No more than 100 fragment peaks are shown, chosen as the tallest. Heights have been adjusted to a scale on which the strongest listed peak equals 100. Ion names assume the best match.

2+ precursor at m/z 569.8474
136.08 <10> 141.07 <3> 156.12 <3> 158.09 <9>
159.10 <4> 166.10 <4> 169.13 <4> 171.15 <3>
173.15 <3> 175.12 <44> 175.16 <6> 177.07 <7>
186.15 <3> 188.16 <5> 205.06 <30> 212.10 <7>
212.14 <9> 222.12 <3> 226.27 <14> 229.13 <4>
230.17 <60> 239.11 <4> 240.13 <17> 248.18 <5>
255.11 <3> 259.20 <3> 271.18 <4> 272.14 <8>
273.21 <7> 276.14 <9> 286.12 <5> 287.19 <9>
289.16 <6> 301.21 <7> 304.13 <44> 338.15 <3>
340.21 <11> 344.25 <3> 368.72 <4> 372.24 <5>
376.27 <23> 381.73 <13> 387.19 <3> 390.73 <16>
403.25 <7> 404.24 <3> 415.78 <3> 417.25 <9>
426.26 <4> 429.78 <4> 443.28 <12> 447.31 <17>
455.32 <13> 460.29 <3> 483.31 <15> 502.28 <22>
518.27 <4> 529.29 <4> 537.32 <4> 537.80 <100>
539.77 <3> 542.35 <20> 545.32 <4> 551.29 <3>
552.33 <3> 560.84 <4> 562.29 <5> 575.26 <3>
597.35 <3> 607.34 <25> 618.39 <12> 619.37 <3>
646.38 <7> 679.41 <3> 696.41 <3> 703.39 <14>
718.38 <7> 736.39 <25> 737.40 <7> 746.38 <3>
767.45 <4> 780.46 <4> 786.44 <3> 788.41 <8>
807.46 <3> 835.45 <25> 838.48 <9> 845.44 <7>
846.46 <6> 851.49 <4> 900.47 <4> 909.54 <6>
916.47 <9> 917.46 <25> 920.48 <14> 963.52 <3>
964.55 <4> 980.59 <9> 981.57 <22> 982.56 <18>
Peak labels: y1 at 175.12, y4 at 460.29, y5 at 597.35, y6 at 696.41, y7 at 767.45, y8 at 838.48, b1 at 301.21, b2 at 372.24, b3 at 443.28, b4 at 542.35, b5 at 679.41, b5++ at 340.21, b6 at 780.46, b6++ at 390.73, b7 at 851.49, b7++ at 426.26, y1-NH3 at 158.09, y2-NH3 at 271.18, b6-H2O++ at 381.73, b7-H2O++ at 417.25, a1 at 273.21, a2 at 344.25, parent-H2O++ at 560.84, cleaved tag at 230.17
Interpretation: [+229.1629]-AAAVHTAIR (0.99)
Molecular formula: C47[13C]4H88N15[15N]O13
Calculated mass: 1137.6821 Da
Matched intensity: 26%
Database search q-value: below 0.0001
Protein match: Exocyst complex component 8 (EXOC8, Q8IYI6)
Protein positions: 436-444
Protein's organism: Homo sapiens

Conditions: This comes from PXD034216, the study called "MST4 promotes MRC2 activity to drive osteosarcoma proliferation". The sample is from Homo sapiens. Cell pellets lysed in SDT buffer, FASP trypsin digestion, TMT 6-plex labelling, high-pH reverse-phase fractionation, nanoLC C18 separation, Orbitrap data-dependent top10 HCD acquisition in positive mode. Conditions of this sample: strain: SaOS-2; material: osteosarcoma cells; tmt mix: MST4 overexpression and empty vector control, three replicates each. The digestion used trypsin. Instrument: Orbitrap Fusion (fragmentation by HCD).